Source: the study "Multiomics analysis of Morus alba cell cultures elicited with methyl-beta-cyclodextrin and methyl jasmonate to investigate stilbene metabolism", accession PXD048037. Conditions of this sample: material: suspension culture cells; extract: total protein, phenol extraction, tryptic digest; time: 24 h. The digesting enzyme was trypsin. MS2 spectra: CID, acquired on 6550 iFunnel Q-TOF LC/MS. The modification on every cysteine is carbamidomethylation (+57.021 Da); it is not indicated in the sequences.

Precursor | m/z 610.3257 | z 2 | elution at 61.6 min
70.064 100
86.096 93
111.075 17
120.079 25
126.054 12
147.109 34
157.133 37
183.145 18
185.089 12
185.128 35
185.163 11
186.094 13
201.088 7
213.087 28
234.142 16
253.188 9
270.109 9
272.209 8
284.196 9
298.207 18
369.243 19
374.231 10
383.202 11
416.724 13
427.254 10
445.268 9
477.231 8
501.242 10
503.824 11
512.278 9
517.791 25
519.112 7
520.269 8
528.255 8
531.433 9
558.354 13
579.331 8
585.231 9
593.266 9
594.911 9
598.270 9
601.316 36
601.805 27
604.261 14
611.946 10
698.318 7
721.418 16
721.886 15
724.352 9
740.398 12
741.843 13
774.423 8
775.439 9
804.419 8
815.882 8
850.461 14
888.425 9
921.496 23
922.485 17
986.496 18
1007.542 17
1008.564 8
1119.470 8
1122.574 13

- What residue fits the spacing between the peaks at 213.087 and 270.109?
  The spacing of 57.022 matches glycine (G), whose residue mass is 57.021.

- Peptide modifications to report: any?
  None to report.

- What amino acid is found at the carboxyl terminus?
  Lysine (K).

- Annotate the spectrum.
  y2 +SK at 234.142, y6 at 740.398, y7++ +L at 427.254, y9 +GP at 1007.542, y10 +D at 1122.574, b2 +PD at 213.087, b3 +G at 270.109, b9 at 986.496, b6-H2O at 593.266, a2 at 185.089, precursor-H2O++ at 601.316, precursor-NH3++ at 601.805, immonium P at 70.064, immonium L/I at 86.096

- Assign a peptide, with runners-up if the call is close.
  PDGPLMLYVSK
Confidence: almost certain
Other possibilities: n/a